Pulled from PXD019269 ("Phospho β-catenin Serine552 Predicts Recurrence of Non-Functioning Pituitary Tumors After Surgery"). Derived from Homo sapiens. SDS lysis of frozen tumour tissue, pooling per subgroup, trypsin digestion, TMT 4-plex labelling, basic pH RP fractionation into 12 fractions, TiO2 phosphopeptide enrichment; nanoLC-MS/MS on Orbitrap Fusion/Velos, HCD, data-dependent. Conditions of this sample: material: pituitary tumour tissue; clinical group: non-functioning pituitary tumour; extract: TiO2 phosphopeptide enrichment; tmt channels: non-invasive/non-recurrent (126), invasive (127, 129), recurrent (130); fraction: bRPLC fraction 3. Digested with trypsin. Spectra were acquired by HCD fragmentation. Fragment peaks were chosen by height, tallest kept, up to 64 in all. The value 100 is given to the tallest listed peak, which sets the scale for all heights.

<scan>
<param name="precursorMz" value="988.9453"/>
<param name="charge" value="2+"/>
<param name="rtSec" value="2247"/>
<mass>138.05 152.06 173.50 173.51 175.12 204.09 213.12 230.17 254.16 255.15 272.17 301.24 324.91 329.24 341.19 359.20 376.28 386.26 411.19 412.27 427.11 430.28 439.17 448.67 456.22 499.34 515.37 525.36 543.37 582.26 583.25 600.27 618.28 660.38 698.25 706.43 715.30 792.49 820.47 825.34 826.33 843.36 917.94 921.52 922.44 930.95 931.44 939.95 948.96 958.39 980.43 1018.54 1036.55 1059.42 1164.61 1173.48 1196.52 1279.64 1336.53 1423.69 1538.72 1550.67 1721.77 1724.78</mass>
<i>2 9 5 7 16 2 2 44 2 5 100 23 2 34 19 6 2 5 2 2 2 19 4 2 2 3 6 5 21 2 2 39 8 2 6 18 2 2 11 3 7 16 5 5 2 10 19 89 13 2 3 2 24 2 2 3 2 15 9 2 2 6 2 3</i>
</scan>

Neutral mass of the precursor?
(m/z − 1.00728) × 2 = 1975.876 Da.

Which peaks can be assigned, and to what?
y1+ 175.12, intact tag 230.17, y2-H2O+ 254.16, y2-NH3+ 255.15, y2+ 272.17, a1+ 301.24, b1+ 329.24, y3-H3PO4+ 341.19, b2-H2O+ 412.27, b2+ 430.28, y3+ 439.17, y4-H3PO4+ 456.22, a3+ 515.37, b3-H2O+ 525.36, b3+ 543.37, y6-H3PO4+ 600.27, y6+ 698.25, b4+ 706.43, y7-H3PO4+ 715.30, a5+ 792.49, b5+ 820.47, y8-H3PO4+ 843.36, b6+ 921.52, precursor-H3PO4++ 939.95, y9-H3PO4+ 958.39, precursor-NH3++ 980.43, b7-H2O+ 1018.54, b7+ 1036.55, b8+ 1164.61, y11-H3PO4+ 1173.48, b9+ 1279.64, y12-H3PO4+ 1336.53, b11+ 1423.69, b12+ 1538.72, y14-H3PO4+ 1550.67

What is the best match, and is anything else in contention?
[+229.1629]-VTLYNTDQDGSDS[+79.9663]PR
Probability: 99%

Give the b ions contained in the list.
b1, b2, b3, b4, b5, b6, b7, b8, b9, b11 and b12.

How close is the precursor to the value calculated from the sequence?
We calculate m/z 988.9436, so the error is +1.7 ppm.

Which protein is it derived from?
Forkhead box protein J3 (FOXJ3, Q9UPW0), residues 211 to 225.